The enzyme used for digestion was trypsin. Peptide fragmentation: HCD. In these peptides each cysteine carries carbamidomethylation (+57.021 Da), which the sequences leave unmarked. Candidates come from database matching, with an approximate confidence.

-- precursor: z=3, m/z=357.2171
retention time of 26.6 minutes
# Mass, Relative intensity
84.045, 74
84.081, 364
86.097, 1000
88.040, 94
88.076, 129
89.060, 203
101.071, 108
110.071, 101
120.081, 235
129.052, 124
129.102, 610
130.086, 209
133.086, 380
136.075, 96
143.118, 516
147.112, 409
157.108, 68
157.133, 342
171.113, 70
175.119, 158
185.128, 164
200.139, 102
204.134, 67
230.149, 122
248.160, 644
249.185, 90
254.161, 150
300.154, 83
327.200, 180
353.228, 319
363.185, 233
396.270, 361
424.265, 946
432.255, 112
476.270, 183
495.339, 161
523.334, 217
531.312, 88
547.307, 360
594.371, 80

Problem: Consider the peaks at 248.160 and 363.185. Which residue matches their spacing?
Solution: The difference is 115.025, which corresponds to aspartate (D), residue mass 115.027.

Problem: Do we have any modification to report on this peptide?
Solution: No reportable modification.

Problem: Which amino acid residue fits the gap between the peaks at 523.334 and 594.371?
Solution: The spacing of 71.037 matches alanine (A), whose residue mass is 71.037.

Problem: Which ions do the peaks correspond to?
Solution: 84.08 is K-NH3 immonium, 86.10 is L/I immonium, 88.04 is D immonium, 129.10 is y(1)-H2O, 130.09 is y(1)-NH3, 143.12 is internal-VA-CO, 147.11 is y(1), 157.13 is internal-AL-CO, 171.11 is internal-VA, 185.13 is internal-AL, 230.15 is y(2)-H2O, 248.16 is y(2), 254.16 is b(2), 300.15 is internal-ALD, 353.23 is b(3), 363.19 is y(3), 396.27 is a(4), 424.27 is b(4), 476.27 is y(4), 495.34 is a(5), 523.33 is b(5), 547.31 is y(5), 594.37 is b(6)

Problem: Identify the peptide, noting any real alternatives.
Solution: RPVAVALDTK, firm

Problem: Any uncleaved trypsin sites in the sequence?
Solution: Zero missed sites.

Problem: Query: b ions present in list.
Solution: b2, b3, b4, b5 and b6.

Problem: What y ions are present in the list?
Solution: y1, y2, y3, y4 and y5.

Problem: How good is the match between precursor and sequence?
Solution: Calculated m/z: 357.2170; error: +0.3 ppm.